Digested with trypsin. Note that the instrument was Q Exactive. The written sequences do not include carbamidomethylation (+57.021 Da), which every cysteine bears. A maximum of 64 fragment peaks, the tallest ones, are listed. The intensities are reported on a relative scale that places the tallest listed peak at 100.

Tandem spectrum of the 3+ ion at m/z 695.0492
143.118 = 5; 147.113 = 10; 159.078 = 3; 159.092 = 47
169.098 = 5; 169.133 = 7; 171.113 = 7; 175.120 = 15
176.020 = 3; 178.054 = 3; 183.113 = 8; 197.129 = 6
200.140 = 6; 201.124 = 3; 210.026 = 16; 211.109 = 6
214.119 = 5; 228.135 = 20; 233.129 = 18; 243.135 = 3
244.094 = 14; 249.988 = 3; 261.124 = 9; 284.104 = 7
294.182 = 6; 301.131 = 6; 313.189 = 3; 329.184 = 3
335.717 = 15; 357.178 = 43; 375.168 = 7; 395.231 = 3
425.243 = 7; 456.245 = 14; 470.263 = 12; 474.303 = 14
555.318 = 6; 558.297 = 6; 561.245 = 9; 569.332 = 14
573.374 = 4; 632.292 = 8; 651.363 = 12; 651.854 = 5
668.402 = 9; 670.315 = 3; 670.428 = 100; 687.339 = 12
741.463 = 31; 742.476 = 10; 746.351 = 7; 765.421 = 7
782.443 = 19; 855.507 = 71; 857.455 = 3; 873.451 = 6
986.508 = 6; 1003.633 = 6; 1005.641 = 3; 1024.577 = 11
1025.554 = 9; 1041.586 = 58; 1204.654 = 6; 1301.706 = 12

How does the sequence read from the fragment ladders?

The precursor at m/z 695.0492 with charge 3+ has a neutral mass of 2082.126 Da.

y series (read from the C-terminus; start 19.018, water plus a proton):
y1 175.120: +156.102 = R
y ion 474.303: +299.183 = a gap, perhaps L/I + W
y ion 573.374: +99.071 = V
y ion 670.428: +97.054 = P
y ion 741.463: +71.035 = A
y ion 855.507: +114.044 = N
y ion 1041.586: +186.079 = W
y ion 1204.654: +163.068 = Y
y ion 1301.706: +97.052 = P
What is left from the last y ion to MH+: 781.43 = residues left unassigned

Here is the b series, read from the N-terminus and starting from a proton (1.007):
b2 228.135: +227.128 = a gap, perhaps A + R, or L/I + N, or Q + V
b3 357.178: +129.043 = E
b4 470.263: +113.085 = L/I
b5 569.332: +99.069 = V
b6 668.402: +99.070 = V
b7 782.443: +114.041 = N

Partial sequence: <gap 227.128>ELVVNPYWNAPV<gap 299.183>R. Read L as L or I.

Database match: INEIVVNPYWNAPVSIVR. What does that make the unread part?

IN accounts for the 227.128 gap (calc. 227.127).
SIV accounts for the 299.183 gap (calc. 299.185).
Peptide mass: 2082.126 Da (calculated).

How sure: high, 99%
Annotated peaks:
159.092 imm W
169.098 int(AP)
169.133 int(PV-CO)
175.120 y1
183.113 int(SI-H2O)
197.129 int(PV)
200.140 a2
201.124 int(SI)
211.109 b2-NH3
214.119 int(VN)
228.135 b2
233.129 int(PY-CO)
243.135 int(EI)
244.094 int(NE)
261.124 int(PY)
301.131 int(WN)
313.189 int(VVN)
329.184 a3
335.717 y6++
357.178 b3
375.168 int(NPY)
456.245 int(NEIV)
470.263 b4
474.303 y4
561.245 int(NPYW)
569.332 b5
573.374 y5
668.402 b6
670.428 y6
741.463 y7
765.421 b7-NH3
782.443 b7
855.507 y8
1041.586 y9
1204.654 y10
1301.706 y11